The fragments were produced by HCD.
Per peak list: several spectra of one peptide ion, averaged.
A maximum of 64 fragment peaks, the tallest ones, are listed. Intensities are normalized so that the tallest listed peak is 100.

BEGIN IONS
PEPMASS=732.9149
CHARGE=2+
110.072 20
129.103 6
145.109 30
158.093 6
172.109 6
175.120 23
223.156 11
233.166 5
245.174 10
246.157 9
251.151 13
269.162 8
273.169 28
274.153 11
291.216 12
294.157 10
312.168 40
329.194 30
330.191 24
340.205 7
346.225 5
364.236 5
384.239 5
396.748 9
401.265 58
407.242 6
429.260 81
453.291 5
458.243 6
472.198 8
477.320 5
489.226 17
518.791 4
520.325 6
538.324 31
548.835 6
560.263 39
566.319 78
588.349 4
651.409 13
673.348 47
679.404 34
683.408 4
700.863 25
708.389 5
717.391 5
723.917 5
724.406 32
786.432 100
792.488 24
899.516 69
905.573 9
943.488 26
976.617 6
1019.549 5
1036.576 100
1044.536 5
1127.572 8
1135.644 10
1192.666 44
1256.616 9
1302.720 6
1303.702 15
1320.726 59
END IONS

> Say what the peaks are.
y1 at 175.120 | y3 at 329.194 | y4 at 489.226 | y5 at 560.263 | y6 at 673.348 | y7 at 786.432 | y8 at 899.516 | y9 at 1036.576 | y9²⁺ at 518.791 | y10 at 1135.644 | y11 at 1192.666 | b1 at 273.169 | b2 at 330.191 | b3 at 429.260 | b4 at 566.319 | b5 at 679.404 | b6 at 792.488 | b6²⁺ at 396.748 | b7 at 905.573 | b7²⁺ at 453.291 | b8 at 976.617 | y1-NH3 at 158.093 | y4-NH3 at 472.198 | y9-NH3 at 1019.549 | a1 at 245.174 | a3 at 401.265 | a4 at 538.324 | a5 at 651.409 | precursor-H2O²⁺ at 723.917 | precursor-NH3²⁺ at 724.406 | int. HI-CO at 223.156 | int. HI at 251.151 | int. GVH at 294.157 | int. HIL at 364.236 | int. GVHI at 407.242 | int. LIAC[Carbamidomethyl] at 458.243 | int. HILI at 477.320 | imm H at 110.072 | intact tag at 145.109

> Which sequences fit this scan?
1) [iTRAQ4plex]-QGVHILIAC[Carbamidomethyl]PGR [confident]

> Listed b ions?
b1, b2, b3, b4, b5, b6, b7 and b8.

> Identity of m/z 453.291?
It is b7²⁺ at m/z 453.291: the first 7 residues (QGVHILI), charge 2+.

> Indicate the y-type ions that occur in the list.
y1, y3, y4, y5, y6, y7, y8, y9, y10 and y11.